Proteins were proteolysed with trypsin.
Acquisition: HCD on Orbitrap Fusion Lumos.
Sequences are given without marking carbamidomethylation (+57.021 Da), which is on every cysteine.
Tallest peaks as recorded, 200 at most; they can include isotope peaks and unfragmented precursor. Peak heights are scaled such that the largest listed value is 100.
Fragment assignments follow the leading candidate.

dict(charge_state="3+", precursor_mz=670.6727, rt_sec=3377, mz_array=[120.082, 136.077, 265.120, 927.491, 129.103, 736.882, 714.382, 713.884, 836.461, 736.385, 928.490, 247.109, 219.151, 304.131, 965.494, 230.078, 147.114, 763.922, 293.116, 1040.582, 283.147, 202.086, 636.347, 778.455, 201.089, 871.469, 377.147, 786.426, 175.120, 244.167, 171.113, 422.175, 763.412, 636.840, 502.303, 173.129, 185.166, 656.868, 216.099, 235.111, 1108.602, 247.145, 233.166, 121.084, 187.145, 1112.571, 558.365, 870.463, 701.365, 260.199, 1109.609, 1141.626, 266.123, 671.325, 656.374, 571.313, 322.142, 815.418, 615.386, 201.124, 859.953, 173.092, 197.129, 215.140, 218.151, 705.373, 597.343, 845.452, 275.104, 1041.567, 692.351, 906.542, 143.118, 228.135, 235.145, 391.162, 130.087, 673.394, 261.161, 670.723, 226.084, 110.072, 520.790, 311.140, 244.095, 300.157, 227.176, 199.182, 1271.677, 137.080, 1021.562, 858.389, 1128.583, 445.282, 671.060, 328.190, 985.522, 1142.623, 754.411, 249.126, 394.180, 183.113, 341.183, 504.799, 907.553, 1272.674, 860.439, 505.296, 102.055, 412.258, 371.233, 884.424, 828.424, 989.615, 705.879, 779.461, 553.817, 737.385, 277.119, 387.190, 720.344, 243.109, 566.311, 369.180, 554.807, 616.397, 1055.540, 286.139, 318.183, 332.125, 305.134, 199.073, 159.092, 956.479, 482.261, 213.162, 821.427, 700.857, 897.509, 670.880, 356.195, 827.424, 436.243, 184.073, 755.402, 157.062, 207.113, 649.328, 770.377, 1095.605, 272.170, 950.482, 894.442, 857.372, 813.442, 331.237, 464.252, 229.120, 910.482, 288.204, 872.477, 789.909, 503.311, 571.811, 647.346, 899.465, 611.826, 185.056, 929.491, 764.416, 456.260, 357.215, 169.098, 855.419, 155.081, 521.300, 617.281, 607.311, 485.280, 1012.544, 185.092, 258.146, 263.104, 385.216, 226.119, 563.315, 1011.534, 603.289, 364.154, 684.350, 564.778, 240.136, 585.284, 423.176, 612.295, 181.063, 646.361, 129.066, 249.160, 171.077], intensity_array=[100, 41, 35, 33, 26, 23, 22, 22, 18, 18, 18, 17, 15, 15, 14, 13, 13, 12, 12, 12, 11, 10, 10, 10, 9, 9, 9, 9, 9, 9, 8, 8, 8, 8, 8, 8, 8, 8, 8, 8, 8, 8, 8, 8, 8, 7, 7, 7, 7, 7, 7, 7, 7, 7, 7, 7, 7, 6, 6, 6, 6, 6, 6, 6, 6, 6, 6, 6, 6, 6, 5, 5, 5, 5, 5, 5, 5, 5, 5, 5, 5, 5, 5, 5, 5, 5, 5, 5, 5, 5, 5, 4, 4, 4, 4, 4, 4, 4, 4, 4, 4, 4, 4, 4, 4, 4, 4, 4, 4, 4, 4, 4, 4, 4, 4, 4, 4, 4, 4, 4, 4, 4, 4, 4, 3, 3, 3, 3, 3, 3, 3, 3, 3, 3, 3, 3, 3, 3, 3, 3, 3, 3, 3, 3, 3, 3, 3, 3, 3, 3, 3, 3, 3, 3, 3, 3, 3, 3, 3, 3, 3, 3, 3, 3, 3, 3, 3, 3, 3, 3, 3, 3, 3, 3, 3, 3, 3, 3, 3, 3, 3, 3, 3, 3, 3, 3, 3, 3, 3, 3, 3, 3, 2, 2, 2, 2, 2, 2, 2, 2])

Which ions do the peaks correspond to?
147.114: y1+ +K, 260.199: y2+ +L, 502.303: y4+ +NQ, 615.386: y5+ +I, 778.455: y6+ +Y, 906.542: y7+ +K, 1021.562: y8+ +D, 1108.602: y9+ +S, 554.807: y9++, 1271.677: y10+ +Y, 636.347: y10++, 700.857: y11++ +E, 736.385: y12++ +A, 293.116: b2+ +EY, 129.103: y1-H2O+, 130.087: y1-NH3+, 371.233: y3-NH3+, 485.280: y4-NH3+, 692.351: y11-NH3++, 275.104: b2-H2O+, 422.175: b3-H2O+, 102.055: a1+, 265.120: a2+, 300.157: internal VAE, 318.183: internal FVA, 356.195: internal INQ, 364.154: internal AEY, 120.082: Imm-F, 136.077: Imm-Y, 121.084: Imm-F M+1, 137.080: Imm-Y M+1, 266.123: a2+ M+1, 423.176: b3-H2O+ M+1, 503.311: y4+ M+1, 736.882: y12++ M+1, 737.385: y12++ M+2, 779.461: y6+ M+1, 907.553: y7+ M+1, 1109.609: y9+ M+1, 1272.674: y10+ M+1

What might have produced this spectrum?
- EYFVAEYSDKYINQLK - 99%

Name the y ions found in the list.
y1, y2, y4, y5, y6, y7, y8, y9, y10, y11 and y12.

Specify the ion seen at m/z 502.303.
m/z 502.303 corresponds to y4+, i.e. the last 4 residues (NQLK), charge 1+.